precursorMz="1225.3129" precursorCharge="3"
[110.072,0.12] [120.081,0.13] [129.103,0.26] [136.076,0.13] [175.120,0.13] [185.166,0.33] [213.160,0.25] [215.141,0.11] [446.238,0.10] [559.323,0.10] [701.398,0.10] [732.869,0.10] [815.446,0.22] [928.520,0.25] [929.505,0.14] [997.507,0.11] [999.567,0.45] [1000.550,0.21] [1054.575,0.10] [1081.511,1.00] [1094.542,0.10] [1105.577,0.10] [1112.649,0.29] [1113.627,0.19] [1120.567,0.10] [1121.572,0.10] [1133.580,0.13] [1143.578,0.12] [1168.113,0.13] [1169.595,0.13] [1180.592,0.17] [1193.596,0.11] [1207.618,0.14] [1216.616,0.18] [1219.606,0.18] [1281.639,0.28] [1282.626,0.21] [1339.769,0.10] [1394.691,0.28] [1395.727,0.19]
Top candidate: LGQQSEAIGHVMNVINDIADQTNLLALNAAIEAAR (confidence 0.90)
Theoretical neutral mass: 3672.8894 Da; Error: +7.5 ppm; Bond coverage: 12 of 34; Source protein: Methyl-accepting chemotaxis protein, putative (DVU_3035, Q726S1); Residues: 371-405; Protein's organism: Nitratidesulfovibrio vulgaris
Marked peaks: y10 999.567 | y11 1112.649 | b24²⁺ 1281.639 | y9 928.520 | y8 815.446 | y26²⁺ 1395.727 | prec-NH3³⁺ 1219.606 | y1 175.120 | Imm-H 110.072 | b11+i 1121.572 | y7 701.398 | y5 559.323 | y21²⁺ 1105.577 | y13 1339.769 | y4 446.238 | b11 1120.567 | b14²⁺ 732.869

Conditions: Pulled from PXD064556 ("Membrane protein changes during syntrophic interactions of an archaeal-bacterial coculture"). The study covers Nitratidesulfovibrio vulgaris str. Hildenborough and Methanococcus maripaludis S2. Conditions of this sample: material: whole cells; medium: CCMA medium, anaerobic, 37 °C; time: stationary phase. The peptides come from proteins digested with trypsin. MS2 spectra: HCD, acquired on Orbitrap Exploris 480.